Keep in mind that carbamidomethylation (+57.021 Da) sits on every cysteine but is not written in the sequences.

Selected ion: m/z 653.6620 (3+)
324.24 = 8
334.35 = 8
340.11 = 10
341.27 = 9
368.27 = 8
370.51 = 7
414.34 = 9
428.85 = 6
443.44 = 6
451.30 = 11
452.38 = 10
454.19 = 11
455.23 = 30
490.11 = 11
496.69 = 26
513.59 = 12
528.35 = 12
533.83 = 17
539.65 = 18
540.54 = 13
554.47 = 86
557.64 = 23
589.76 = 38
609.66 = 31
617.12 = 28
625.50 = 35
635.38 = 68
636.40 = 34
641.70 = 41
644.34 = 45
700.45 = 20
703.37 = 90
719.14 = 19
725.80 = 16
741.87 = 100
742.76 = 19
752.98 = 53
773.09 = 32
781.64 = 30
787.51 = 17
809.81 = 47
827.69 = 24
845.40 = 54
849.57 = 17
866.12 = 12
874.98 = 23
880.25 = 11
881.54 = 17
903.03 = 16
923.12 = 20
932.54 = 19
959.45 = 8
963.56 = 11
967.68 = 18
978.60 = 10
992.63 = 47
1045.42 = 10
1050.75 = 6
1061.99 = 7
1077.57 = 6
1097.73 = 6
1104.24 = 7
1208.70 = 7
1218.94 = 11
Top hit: R[Label:13C(6)15N(4)]PDYMTAFWNIVNWK[Label:13C(6)15N(2)] 99%
Modified residues: a heavy SILAC label on R1 and a heavy SILAC label on K15
Elemental formula: C80[13C]12H129N17[15N]6O22S
Calculated mass: 1957.9628 Da
Cleavages seen: 9 of 14
Protein match: Superoxide dismutase [Mn/Fe] 2 (sodM, P66830)
Position in protein: 175-189
Interpreted peaks: 324.24 = y2-NH3, 334.35 = y5²⁺, 414.34 = b7-H2O²⁺, 455.23 = y3, 554.47 = y4, 589.76 = b9²⁺, 644.34 = y10²⁺, 703.37 = b11²⁺, 752.98 = b12²⁺, 781.64 = y6, 809.81 = b13²⁺, 845.40 = b7, 903.03 = b14²⁺, 967.68 = y7, 992.63 = b8, 1097.73 = y8-NH3

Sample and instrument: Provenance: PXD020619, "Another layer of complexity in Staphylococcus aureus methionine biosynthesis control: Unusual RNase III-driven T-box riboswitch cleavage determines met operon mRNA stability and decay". The sample under study is from Staphylococcus aureus subsp. aureus str. Newman. Experimental condition: strain: Newman; material: cells; medium: chemically defined medium without methionine; treatment: methionine addition after methionine deprivation; dose: 10 mM methionine. The enzyme used for digestion was trypsin. Fragment tolerance: 0.5 m/z.